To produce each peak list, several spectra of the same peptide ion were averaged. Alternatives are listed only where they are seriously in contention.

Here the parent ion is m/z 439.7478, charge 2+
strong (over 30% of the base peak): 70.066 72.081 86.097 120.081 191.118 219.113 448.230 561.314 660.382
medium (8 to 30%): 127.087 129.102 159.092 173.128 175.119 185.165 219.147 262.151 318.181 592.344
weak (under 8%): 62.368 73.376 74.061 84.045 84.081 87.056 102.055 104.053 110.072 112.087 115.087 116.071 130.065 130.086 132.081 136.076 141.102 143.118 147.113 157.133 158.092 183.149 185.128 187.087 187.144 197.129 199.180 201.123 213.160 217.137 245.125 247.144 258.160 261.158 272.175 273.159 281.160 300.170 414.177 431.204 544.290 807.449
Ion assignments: 175.119 is y1 +R, 262.151 is y2 +S, 448.230 is y3 +W, 561.314 is y4 +L, 281.160 is y4 2+, 660.382 is y5 +V, 807.449 is y6 +F, 219.113 is b2 +AF, 318.181 is b3 +V, 158.092 is y1-NH3, 245.125 is y2-NH3, 431.204 is y3-NH3, 544.290 is y4-NH3, 300.170 is b3-H2O, 191.118 is a2, 185.165 is internal VL-CO, 213.160 is internal VL, 219.147 is internal FV-CO, 247.144 is internal FV, 72.081 is imm V, 86.097 is imm L/I, 112.087 is imm R-NH3, 120.081 is imm F, 159.092 is imm W
Leading candidate: AFVLWSR (99%)
Modifications: none; Calculated mass: 877.4810 Da; Bond coverage: 6 of 6; Organism: Escherichia coli

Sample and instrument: Taxonomy: Escherichia coli. Fragmentation was done with HCD.